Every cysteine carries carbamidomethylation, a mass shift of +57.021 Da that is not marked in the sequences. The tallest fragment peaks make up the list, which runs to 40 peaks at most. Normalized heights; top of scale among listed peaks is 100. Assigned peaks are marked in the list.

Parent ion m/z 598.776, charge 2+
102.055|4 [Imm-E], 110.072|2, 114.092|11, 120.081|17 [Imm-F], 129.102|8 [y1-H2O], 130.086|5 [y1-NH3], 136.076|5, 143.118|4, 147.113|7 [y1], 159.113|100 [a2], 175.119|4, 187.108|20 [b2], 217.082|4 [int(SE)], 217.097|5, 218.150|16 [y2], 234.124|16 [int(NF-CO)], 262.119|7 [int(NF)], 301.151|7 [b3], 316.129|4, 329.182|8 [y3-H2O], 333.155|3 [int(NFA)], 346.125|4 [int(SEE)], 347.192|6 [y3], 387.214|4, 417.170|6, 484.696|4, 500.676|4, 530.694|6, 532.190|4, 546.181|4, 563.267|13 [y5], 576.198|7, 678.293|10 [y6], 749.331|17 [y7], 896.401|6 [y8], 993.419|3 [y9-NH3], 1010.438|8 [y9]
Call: SVNFADSEEAK
P(correct): 99%
Molecular formula: C50H77N13O21
Bond coverage: 8 of 10
Termini: one end was not made by the enzyme
Stretches of unproven order: S1-V2, S7-E8

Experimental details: Sample origin: Rattus norvegicus. The peptides result from digestion with trypsin.